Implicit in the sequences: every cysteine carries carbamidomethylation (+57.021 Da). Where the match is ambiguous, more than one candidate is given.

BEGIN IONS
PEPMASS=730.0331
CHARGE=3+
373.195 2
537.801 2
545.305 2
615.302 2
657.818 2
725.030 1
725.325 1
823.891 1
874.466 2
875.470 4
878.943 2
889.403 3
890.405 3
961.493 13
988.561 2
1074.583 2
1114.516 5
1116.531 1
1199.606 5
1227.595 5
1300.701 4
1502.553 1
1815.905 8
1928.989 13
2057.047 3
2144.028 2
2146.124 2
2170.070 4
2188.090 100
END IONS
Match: MQIMTHFPGAISDK[+86.0368]IYIH (90%)
PTMs: hydroxyisobutyrylation on K14 | Formula: C100H154N24O27S2 | Precursor error: -3.7 ppm | Bond coverage: 9 of 17 | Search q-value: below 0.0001 | Precursor neutral mass: 2187.077 Da | Order not fixed by the main ion series: M4-F7, P8-A10, D13-K14, Y16-H18
Ions assigned:
373.195: b3
537.801: y8^2+
545.305: y4
657.818: b12^2+
874.466: y6
878.943: b15^2+
889.403: b7
890.405: b7 isotope
961.493: y7
1074.583: y8
1114.516: b10
1199.606: a11
1227.595: b11
1815.905: y15
1928.989: y16
2057.047: y17
2188.090: p

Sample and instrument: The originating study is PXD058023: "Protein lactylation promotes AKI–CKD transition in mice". The analysed material came from Mus musculus. Sample details: material: kidney. Protease for the digest: trypsin. Mass spectrometer used: timsTOF Pro. Peaks come from MaxQuant's processed lists, in which most multiply charged fragments are given as 1+.